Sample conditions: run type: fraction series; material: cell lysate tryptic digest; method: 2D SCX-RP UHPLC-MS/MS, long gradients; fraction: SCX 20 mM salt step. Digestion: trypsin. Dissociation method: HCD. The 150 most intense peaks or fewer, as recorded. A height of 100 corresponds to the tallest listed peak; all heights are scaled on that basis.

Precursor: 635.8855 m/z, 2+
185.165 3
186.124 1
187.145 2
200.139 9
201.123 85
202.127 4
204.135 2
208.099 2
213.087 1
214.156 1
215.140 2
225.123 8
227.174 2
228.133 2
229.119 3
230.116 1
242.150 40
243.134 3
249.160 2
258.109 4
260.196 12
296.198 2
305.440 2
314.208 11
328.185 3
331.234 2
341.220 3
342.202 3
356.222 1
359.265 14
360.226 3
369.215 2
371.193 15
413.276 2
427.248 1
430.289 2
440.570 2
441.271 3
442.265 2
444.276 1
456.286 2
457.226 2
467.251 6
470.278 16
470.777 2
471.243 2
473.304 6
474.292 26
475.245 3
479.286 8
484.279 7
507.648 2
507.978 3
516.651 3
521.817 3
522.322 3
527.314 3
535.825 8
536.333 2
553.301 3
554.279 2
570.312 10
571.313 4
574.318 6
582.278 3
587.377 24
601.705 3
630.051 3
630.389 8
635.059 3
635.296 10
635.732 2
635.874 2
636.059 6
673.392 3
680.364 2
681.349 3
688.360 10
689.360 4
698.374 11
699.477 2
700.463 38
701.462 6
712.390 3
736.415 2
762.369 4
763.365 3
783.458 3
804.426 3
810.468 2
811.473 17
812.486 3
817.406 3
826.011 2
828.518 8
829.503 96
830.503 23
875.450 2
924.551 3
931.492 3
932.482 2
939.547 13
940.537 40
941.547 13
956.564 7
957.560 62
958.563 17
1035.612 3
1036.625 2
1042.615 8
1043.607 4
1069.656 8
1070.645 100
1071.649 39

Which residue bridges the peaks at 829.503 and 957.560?
The residue matching the gap of 128.057 is glutamine (Q), residue mass 128.059.

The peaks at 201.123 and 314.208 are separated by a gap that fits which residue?
The difference is 113.085, which corresponds to leucine or isoleucine (L/I), residue mass 113.084.

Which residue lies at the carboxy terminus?
It is lysine (K).

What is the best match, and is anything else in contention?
{"TVLQELIN(+0.98)VLK": "confident, 99%"}

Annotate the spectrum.
260.196 (y2), 359.265 (y3), 474.292 (y4), 587.377 (y5), 700.463 (y6), 829.503 (y7), 957.560 (y8), 479.286 (y8^2+), 1070.645 (y9), 535.825 (y9^2+), 201.123 (b2), 314.208 (b3), 442.265 (b4), 939.547 (y8-18), 940.537 (y8-17), 470.278 (y8-18^2+), 527.314 (y9-17^2+), 296.198 (b3-18), 553.301 (b5-18), 554.279 (b5-17), 214.156 (LQ-28 internal), 215.140 (EL-28 internal), 225.123 (EL-18 internal), 227.174 (LI internal), 229.119 (IN(+0.98) internal), 242.150 (LQ internal), 243.134 (EL internal), 258.109 (QE internal), 328.185 (IN(+0.98)V internal), 341.220 (VLQ internal), 342.202 (LIN(+0.98) internal), 371.193 (LQE internal), 441.271 (LIN(+0.98)V internal), 471.243 (ELIN(+0.98) internal), 484.279 (LQEL internal), 202.127 (b2 isotope), 470.777 (y8-18^2+ isotope), 701.462 (y6 isotope), 830.503 (y7 isotope), 941.547 (y8-17 isotope), 958.563 (y8 isotope), 1071.649 (y9 isotope)

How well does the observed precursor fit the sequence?
Error in ppm: +1.6 (calculated m/z 635.8845).

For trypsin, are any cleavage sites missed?
It has none.

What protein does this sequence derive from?
Kinesin-like protein KIF11 (KIF11, P52732), residues 619 to 629.

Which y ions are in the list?
y2, y3, y4, y5, y6, y7, y8 and y9.